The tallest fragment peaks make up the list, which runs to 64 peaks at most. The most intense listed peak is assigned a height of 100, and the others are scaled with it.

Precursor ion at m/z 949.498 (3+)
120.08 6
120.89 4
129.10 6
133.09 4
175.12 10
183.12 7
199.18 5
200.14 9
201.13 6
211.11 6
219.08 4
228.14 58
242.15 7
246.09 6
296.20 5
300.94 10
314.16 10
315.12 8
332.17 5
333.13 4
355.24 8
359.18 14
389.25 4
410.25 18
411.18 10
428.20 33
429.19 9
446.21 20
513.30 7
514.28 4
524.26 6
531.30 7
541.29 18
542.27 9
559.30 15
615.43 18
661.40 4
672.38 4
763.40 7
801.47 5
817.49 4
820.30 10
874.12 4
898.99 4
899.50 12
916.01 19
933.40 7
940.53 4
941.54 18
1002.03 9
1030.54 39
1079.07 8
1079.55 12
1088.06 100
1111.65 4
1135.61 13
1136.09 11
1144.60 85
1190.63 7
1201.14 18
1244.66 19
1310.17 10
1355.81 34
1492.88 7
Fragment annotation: y1 (175.12); y3 (389.25); y5 (615.43); y12 (1355.81); y13 (1492.88); y17^2+ (916.01); y19^2+ (1002.03); y20^2+ (1030.54); y21^2+ (1088.06); y22^2+ (1144.60); y23^2+ (1201.14); y24^2+ (1244.66); y25^2+ (1310.17); b2 (228.14); b3 (359.18); b4 (446.21); b5 (559.30); b6 (672.38); y21-NH3^2+ (1079.55); y22-H2O^2+ (1135.61); y22-NH3^2+ (1136.09); b2-NH3 (211.11); b4-H2O (428.20); b4-NH3 (429.19); b5-H2O (541.29); b5-NH3 (542.27); a2 (200.14); a5 (531.30); SI-H2O internal (183.12); SI internal (201.13); MS internal (219.08); NM internal (246.09); MSI-H2O internal (314.16); NMS-H2O internal (315.12); MSI internal (332.17); NMS internal (333.13)
Proposed sequence: LNMSIIN[+0.9840]GGDGSGHHPSQSLLDLLTIR [90%]
PTMs: deamidation on N7 | Share of listed intensity explained: 77% | Backbone bonds with an ion: 13 of 26 | Species: Brochothrix thermosphacta | Neutral mass: 2845.472 Da

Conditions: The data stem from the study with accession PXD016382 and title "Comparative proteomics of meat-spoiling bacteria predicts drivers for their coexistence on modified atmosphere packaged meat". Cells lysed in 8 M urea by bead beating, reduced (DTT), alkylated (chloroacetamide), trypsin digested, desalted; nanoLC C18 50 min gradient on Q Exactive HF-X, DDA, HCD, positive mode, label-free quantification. Sample details: material: bacterial cells; medium: meat simulation medium; time: exponential growth phase. Cleaved with trypsin. Which instrument and fragmentation? Q Exactive HF-X and HCD.